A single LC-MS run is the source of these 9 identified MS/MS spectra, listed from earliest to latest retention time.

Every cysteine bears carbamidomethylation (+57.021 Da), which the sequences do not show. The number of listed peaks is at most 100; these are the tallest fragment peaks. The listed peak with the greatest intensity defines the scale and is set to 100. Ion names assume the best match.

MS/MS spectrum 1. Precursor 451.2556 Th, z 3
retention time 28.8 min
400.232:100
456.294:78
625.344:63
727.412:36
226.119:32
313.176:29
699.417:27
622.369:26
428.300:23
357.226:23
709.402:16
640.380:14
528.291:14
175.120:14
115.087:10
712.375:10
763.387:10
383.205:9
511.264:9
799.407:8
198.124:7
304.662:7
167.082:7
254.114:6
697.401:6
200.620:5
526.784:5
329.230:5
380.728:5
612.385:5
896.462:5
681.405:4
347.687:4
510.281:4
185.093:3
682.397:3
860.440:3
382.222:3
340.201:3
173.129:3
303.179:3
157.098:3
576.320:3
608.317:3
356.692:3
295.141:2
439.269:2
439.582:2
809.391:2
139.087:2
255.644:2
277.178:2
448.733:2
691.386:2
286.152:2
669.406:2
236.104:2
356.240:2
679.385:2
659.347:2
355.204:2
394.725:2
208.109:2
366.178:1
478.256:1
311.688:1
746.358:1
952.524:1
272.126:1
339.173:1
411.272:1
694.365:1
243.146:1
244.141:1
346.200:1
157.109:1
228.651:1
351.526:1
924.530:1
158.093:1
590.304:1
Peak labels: {"int. PS-CO": 157.098, "y1-H2O": 157.109, "y1-NH3": 158.093, "int. PS-H2O": 167.082, "y1": 175.120, "int. PS": 185.093, "int. PQ-CO": 198.124, "y3^2+": 200.620, "int. PQ": 226.119, "b4^2+": 228.651, "b2": 244.141, "int. PSS-H2O": 254.114, "int. PSS": 272.126, "b5^2+": 277.178, "y2-NH3": 286.152, "y2": 303.179, "y5-NH3^2+": 304.662, "b6-H2O^2+": 311.688, "y5^2+": 313.176, "a3": 329.230, "b3-NH3": 340.201, "y6-H2O^2+": 347.687, "b7-H2O^2+": 355.204, "y6^2+": 356.692, "b3": 357.226, "y3-H2O": 382.222, "y3-NH3": 383.205, "y3": 400.232, "a4": 428.300, "b4-NH3": 439.269, "y8^2+": 448.733, "b4": 456.294, "y4-H2O": 510.281, "y4-NH3": 511.264, "y4": 528.291, "y5-NH3": 608.317, "a6": 612.385, "b6-H2O": 622.369, "y5": 625.344, "b6": 640.380, "y6-H2O": 694.365, "a7": 699.417, "b7-H2O": 709.402, "y6": 712.375, "b7": 727.412, "y7": 799.407, "y8": 896.462, "a9": 924.530, "b9": 952.524}
Ranking:
#1 RSIVPSSPQPQR	high, 99%
Precursor mass error: +6.0 ppm

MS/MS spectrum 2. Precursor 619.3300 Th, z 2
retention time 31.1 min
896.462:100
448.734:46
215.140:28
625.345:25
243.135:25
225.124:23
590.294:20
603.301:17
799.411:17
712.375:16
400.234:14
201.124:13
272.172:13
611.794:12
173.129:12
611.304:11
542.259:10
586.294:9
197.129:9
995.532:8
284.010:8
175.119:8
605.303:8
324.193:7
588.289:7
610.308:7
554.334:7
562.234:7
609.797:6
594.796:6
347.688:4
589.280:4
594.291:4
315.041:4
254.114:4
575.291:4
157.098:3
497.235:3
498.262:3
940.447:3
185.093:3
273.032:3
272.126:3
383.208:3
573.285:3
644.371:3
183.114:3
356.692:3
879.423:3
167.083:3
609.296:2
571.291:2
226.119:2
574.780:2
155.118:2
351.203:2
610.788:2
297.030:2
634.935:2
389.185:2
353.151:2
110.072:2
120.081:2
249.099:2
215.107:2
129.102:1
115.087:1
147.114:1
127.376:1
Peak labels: {"int. PS-CO": 157.098, "int. PS-H2O": 167.083, "y1": 175.119, "int. PS": 185.093, "int. VP": 197.129, "a2": 215.140, "b2-H2O": 225.124, "int. PQ": 226.119, "b2": 243.135, "int. PSS-H2O": 254.114, "int. PSS": 272.126, "b3-H2O": 324.193, "y6-H2O^2+": 347.688, "y6^2+": 356.692, "y3-NH3": 383.208, "y3": 400.234, "y8^2+": 448.734, "int. PSSPQ": 497.235, "int. PSSPQP": 594.291, "y5": 625.345, "y6": 712.375, "y7": 799.411, "y8": 896.462, "y9": 995.532}
Ranking:
#1 [Acetyl]-SIVPSSPQPQR	fairly high, 90%
Precursor mass error: -0.6 ppm

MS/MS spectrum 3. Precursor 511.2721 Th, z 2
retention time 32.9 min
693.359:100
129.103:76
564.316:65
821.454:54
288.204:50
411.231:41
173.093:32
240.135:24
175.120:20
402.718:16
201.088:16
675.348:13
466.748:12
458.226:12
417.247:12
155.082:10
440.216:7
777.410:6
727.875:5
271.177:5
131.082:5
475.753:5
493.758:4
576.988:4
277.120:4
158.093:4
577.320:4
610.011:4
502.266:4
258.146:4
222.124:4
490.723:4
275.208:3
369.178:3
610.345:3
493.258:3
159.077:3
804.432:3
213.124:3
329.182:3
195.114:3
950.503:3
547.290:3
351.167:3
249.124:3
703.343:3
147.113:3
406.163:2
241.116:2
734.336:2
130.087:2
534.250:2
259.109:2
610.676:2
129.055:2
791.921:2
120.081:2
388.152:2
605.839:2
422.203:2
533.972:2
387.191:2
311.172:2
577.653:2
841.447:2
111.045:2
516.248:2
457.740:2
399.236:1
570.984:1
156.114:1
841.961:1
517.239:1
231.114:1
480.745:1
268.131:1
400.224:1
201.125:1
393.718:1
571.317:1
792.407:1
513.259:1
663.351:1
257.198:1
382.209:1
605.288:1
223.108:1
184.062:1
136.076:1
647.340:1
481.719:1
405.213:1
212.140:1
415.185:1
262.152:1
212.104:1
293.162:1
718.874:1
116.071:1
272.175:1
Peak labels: {"Imm-F": 120.081, "y1-NH3": 158.093, "a2": 173.093, "y1": 175.120, "b2": 201.088, "int. EK-H2O": 240.135, "int. EF-CO": 249.124, "int. EK": 258.146, "int. EF-H2O": 259.109, "y2-NH3": 271.177, "int. EF": 277.120, "y2": 288.204, "b3-H2O": 311.172, "b3": 329.182, "int. EKE-H2O": 369.178, "int. EKE": 387.191, "int. EFE-H2O": 388.152, "y3-H2O": 399.236, "y3-NH3": 400.224, "y6-NH3^2+": 402.718, "int. KEF": 405.213, "int. EFE": 406.163, "y6^2+": 411.231, "y3": 417.247, "b4-H2O": 440.216, "b4": 458.226, "y7-H2O^2+": 466.748, "y7^2+": 475.753, "p-H2O^2+": 502.266, "y4-NH3": 547.290, "y4": 564.316, "y5-H2O": 675.348, "y5": 693.359, "b6": 734.336, "y6-NH3": 804.432, "y6": 821.454, "y7": 950.503}
Ranking:
#1 AEKEFELR	high, 99%
Precursor mass error: +5.5 ppm

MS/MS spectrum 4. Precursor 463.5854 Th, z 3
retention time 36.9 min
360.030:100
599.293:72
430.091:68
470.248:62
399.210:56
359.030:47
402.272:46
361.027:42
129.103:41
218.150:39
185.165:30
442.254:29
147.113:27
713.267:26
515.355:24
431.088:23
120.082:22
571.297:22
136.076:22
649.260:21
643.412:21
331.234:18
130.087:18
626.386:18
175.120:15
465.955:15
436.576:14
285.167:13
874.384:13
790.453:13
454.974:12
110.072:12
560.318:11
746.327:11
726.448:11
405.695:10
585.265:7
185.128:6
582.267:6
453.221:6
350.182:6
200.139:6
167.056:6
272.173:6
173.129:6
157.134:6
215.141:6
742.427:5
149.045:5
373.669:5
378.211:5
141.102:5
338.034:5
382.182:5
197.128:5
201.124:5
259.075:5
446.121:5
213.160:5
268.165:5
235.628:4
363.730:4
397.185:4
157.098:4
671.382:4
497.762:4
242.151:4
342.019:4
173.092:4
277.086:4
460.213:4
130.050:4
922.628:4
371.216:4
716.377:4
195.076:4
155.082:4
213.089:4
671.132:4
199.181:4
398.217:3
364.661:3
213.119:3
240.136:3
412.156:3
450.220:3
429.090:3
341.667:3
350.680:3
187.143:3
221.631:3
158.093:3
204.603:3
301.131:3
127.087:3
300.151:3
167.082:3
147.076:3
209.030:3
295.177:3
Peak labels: {"y1-H2O": 129.103, "y1-NH3": 130.087, "y1": 147.113, "y2-H2O": 200.139, "y2-NH3": 201.124, "y2": 218.150, "b4^2+": 235.628, "b2": 285.167, "b5^2+": 300.151, "y3": 331.234, "b6-H2O^2+": 364.661, "a3": 371.216, "b6^2+": 373.669, "b3-NH3": 382.182, "b3": 399.210, "y4": 402.272, "a4": 442.254, "b4-NH3": 453.221, "b4": 470.248, "y5": 515.355, "a5": 571.297, "b5-NH3": 582.267, "b5": 599.293, "y6-NH3": 626.386, "y6": 643.412, "y7-CH4SO": 726.448, "b6": 746.327, "y7": 790.453, "b7": 874.384}
Ranking:
#1 RQNAEM[Oxidation]QLAIAK	high, 99%
Precursor mass error: +7.3 ppm

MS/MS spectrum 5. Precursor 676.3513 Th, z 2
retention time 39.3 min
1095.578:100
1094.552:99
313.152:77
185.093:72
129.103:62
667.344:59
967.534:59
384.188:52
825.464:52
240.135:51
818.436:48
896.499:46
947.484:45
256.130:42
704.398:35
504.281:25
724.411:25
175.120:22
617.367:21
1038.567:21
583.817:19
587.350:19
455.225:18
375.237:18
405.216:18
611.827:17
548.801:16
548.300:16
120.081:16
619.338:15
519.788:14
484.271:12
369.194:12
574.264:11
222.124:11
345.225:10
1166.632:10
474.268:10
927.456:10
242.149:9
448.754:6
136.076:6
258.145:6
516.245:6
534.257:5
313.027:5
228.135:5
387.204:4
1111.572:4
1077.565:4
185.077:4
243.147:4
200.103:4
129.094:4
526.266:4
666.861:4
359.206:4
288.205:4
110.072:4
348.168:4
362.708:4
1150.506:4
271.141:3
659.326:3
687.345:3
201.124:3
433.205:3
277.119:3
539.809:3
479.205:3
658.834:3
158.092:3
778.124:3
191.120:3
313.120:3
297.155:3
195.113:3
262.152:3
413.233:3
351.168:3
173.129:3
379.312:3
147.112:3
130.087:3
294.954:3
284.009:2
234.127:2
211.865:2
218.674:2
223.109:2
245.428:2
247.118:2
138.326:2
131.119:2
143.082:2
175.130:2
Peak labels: {"Imm-H": 110.072, "a2": 158.092, "y1": 175.120, "int. AAG": 200.103, "int. AAGA": 271.141, "y3": 345.225, "y7^2+": 413.233, "y8^2+": 448.754, "y4": 474.268, "y9^2+": 484.271, "y10^2+": 519.788, "y11^2+": 548.300, "y11^2+ M+1": 548.801, "y12^2+": 583.817, "y5": 587.350, "y13^2+": 619.338, "y6": 724.411, "y7": 825.464, "y8": 896.499, "y9": 967.534, "y10": 1038.567, "y12": 1166.632}
Ranking:
#1 [Carbamyl]-AAAGAAATHLEVAR	fairly high, 90%
Precursor mass error: -9.1 ppm
Likely interfering peptide: EKFENSIESLR [z=2] - b2 258.145, y2 288.205, y3 375.237, b3 405.216, y4 504.281, b4 534.257, y5 617.367, y6 704.398, y7 818.436, y8 947.484, y9 1094.552

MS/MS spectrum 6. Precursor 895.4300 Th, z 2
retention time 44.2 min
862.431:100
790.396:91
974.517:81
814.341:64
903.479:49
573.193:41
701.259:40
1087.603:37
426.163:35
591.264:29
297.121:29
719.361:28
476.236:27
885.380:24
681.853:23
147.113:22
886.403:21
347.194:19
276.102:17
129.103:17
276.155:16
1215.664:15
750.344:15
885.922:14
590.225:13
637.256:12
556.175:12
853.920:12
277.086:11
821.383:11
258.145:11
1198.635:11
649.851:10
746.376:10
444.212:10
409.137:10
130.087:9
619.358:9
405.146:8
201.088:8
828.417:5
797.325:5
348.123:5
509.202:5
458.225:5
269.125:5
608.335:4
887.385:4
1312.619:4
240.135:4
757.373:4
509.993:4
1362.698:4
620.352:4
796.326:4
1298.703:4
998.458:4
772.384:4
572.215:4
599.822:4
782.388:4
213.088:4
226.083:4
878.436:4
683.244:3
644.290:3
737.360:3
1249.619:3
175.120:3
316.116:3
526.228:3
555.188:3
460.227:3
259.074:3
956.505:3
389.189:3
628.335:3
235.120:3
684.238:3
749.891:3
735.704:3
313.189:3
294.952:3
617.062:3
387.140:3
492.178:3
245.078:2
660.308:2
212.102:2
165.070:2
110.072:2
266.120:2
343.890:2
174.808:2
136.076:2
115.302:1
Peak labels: {"y1-H2O": 129.103, "y1-NH3": 130.087, "y1": 147.113, "int. AE": 201.088, "b2-H2O": 226.083, "int. DE": 245.078, "y2-H2O": 258.145, "y2": 276.155, "b3-H2O": 297.121, "int. QLA": 313.189, "int. DEA": 316.116, "y3": 347.194, "b4-H2O": 426.163, "int. AKDE": 444.212, "y4-H2O": 458.225, "y4": 476.236, "y5": 591.264, "y11-NH3^2+": 599.822, "y11^2+": 608.335, "y6": 719.361, "y7-H2O": 772.384, "y7": 790.396, "y8": 903.479, "y9-H2O": 956.505, "y9": 974.517, "y10": 1087.603, "y11-NH3": 1198.635, "y11": 1215.664}
Ranking:
#1 Q[Deamidated]NAEMQLAIAKDEAEK	fairly high, 85%
#2 anything else	very low, 15%
Precursor mass error: -6.1 ppm

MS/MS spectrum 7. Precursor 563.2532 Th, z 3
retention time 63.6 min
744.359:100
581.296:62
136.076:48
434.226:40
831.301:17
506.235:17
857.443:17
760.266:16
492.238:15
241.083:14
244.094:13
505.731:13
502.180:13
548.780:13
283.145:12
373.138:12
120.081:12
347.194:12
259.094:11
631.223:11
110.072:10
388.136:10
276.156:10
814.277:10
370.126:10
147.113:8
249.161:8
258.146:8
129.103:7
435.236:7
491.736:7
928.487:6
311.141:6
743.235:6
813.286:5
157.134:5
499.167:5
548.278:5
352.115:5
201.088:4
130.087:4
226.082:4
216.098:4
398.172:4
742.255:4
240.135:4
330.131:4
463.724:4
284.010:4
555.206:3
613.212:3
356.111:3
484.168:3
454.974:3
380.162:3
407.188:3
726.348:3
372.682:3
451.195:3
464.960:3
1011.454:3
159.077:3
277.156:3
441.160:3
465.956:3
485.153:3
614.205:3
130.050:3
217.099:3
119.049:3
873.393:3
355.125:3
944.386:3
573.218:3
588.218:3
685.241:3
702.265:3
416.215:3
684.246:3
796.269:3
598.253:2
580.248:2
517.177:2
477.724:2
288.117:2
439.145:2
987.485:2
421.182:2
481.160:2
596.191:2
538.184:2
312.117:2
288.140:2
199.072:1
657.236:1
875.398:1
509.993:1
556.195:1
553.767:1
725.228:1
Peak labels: {"Imm-F": 120.081, "y1-H2O": 129.103, "y1-NH3": 130.087, "Imm-Y": 136.076, "y1": 147.113, "int. SA": 159.077, "int. EA": 201.088, "a2": 216.098, "b2-H2O": 226.082, "int. EE-H2O": 241.083, "b2": 244.094, "int. IY-CO": 249.161, "y2-H2O": 258.146, "int. EE": 259.094, "y2": 276.156, "int. IY": 277.156, "int. YF-CO": 283.145, "int. SAE": 288.117, "int. YF": 311.141, "int. EEA": 330.131, "y3": 347.194, "b3-H2O": 355.125, "b3-NH3": 356.111, "int. EEE-H2O": 370.126, "y6^2+": 372.682, "b3": 373.138, "int. YFS-H2O": 380.162, "int. EEE": 388.136, "int. YFS": 398.172, "y4-H2O": 416.215, "y4": 434.226, "b4-H2O": 484.168, "b4-NH3": 485.153, "b4": 502.180, "int. EEEE": 517.177, "y5": 581.296, "b5-H2O": 613.212, "b5": 631.223, "y6-H2O": 726.348, "b6-H2O": 742.255, "b6-NH3": 743.235, "y6": 744.359, "b6": 760.266, "b7-H2O": 813.286, "b7-NH3": 814.277, "b7": 831.301, "y7": 857.443, "y8": 928.487, "b8": 944.386}
Ranking:
#1 NEEEEEAIYFSAEK	high, 99%
Precursor mass error: +6.9 ppm

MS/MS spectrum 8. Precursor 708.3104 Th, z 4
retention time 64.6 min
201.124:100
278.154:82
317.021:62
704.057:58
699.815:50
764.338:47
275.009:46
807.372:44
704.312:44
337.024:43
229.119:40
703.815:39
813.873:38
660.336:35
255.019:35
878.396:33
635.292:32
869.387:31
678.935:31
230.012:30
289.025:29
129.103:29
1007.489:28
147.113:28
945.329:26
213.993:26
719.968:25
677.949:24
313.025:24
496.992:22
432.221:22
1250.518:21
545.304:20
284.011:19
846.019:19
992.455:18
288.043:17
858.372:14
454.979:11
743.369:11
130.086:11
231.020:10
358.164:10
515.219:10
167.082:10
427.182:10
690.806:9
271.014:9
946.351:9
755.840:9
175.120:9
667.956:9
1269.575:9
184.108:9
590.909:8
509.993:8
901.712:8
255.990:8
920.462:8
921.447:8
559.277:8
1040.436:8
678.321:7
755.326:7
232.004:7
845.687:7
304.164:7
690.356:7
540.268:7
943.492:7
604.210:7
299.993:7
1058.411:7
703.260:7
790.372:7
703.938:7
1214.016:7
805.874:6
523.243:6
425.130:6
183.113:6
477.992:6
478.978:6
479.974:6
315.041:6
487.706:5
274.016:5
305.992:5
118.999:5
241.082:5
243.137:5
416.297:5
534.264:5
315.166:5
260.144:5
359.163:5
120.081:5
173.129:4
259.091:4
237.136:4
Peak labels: {"Imm-F": 120.081, "y1-H2O": 129.103, "y1-NH3": 130.086, "y1": 147.113, "y2-H2O": 260.144, "y2": 278.154, "int. EVE": 358.164, "y8^2+": 534.264, "y10^2+": 635.292, "y5": 678.321, "y11-H2O^2+": 690.806, "y11^2+": 699.815, "p-H2O^4+": 703.815, "p-NH3^4+": 704.057, "p-NH3^4+ M+1": 704.312, "y12-H2O^2+": 755.326, "y12^2+": 764.338, "y13^2+": 813.873, "y14-H2O^2+": 869.387, "y14^2+": 878.396, "y7-H2O": 920.462, "y7-NH3": 921.447, "b9-NH3": 945.329, "b10-NH3": 1058.411, "y10": 1269.575}
Ranking:
#1 QMDDDKDGGIEVEESDEFIREDMK	fairly high, 90%
Precursor mass error: +5.9 ppm

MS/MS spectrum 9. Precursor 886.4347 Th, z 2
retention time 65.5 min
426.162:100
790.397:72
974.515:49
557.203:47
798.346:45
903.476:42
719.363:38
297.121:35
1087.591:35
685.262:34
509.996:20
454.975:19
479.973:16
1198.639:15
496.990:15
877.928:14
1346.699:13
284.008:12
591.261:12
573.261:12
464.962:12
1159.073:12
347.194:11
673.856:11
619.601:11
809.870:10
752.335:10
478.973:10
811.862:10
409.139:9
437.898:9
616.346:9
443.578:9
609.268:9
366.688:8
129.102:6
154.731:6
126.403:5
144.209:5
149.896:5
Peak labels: {"y1-H2O": 129.102, "b3": 297.121, "y3": 347.194, "b4-NH3": 409.139, "b4": 426.162, "b5": 557.203, "y5-H2O": 573.261, "y5": 591.261, "y12^2+": 673.856, "b6": 685.262, "y6": 719.363, "y7": 790.397, "b7": 798.346, "p-NH3^2+": 877.928, "y8": 903.476, "y9": 974.515, "y10": 1087.591, "y11-NH3": 1198.639, "y12": 1346.699}
Ranking:
#1 [Gln->pyro-Glu]-QNAEMQLAIAKDEAEK	high, 99%
Precursor mass error: +5.1 ppm

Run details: The biological source of the sample is Homo sapiens. Proteins were cut into peptides with trypsin. These are HCD spectra.